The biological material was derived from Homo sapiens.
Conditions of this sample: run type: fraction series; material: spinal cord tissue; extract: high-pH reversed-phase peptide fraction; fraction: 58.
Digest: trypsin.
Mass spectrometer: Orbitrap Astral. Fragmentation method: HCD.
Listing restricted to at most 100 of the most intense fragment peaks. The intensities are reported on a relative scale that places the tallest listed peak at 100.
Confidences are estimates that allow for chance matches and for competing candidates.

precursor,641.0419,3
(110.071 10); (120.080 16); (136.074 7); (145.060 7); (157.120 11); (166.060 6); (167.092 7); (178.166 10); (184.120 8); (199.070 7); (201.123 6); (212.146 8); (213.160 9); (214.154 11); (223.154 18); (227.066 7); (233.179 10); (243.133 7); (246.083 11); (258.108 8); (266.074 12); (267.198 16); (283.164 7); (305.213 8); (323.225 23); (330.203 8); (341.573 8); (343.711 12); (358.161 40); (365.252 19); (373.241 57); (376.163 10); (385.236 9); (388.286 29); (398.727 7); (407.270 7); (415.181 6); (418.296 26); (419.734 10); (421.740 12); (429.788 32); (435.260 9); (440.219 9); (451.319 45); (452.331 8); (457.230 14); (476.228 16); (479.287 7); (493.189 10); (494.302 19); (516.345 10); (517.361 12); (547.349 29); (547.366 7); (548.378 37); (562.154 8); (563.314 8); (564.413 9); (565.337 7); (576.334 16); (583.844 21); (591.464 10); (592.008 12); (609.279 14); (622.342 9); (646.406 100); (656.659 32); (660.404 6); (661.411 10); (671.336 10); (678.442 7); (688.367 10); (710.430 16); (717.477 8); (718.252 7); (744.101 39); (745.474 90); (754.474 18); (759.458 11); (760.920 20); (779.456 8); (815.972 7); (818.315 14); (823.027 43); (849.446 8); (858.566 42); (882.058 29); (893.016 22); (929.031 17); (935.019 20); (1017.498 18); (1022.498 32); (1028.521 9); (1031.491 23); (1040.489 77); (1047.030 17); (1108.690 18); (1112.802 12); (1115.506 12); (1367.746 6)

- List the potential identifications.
  - [+304.2071]-ELVVIEDAAEPK[+304.2071] (confident)

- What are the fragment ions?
  y(1) +K[+304.2071]: 451.319
y(2) +P: 548.378
b(2) +[+304.2071]-EL: 547.349
b(3) +V: 646.406
b(4) +V: 745.474
b(5) +I: 858.566
y(3)-H2O^2: 330.203
internal DAA: 258.108
internal IED: 358.161
internal VIED: 457.230
cleaved tag: 305.213

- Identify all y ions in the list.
  y1 and y2.

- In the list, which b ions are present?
  b2, b3, b4 and b5.

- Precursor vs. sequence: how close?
  Theory gives m/z 641.0428; the error is then -1.4 ppm.

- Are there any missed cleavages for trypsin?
  No missed sites.